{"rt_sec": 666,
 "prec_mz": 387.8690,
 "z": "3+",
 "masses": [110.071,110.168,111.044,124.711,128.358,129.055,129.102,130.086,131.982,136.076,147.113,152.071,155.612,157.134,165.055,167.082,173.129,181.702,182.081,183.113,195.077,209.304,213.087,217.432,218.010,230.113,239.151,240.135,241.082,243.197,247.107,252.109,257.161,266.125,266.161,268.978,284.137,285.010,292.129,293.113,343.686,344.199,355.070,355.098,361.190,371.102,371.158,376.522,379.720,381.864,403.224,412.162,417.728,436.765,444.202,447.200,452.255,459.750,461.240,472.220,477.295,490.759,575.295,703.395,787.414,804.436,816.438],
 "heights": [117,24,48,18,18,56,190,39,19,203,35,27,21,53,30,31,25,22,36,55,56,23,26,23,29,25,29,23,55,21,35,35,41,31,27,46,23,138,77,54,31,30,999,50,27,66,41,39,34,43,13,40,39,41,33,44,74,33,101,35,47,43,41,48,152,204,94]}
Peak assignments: 804.436 (y6) | 136.076 (imm(Y)) | 787.414 (y6-NH3) | 110.071 (imm(H)) | 292.129 (y2-H2O) | 452.255 (y7²⁺) | 241.082 (b2-H2O) | 293.113 (y2-NH3) | 703.395 (y5) | 447.200 (y3) | 490.759 (b8²⁺) | 381.864 (prec-H2O³⁺) | 575.295 (y4) | 417.728 (b7-H2O²⁺) | 182.081 (y1) | 343.686 (y5-NH3²⁺)
Candidates, best first: {"EEVTKKHQY": "secure"}
Modified residues: none
Calculated mass: 1160.5826 Da
Precursor mass error: +2.2 ppm
Backbone bonds with an ion: 6 of 8
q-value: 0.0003
Measured neutral mass: 1160.585 Da

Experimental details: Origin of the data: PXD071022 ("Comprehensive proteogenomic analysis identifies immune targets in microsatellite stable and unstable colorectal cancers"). Derived from Homo sapiens. Protease: none. MS used: Orbitrap Ascend.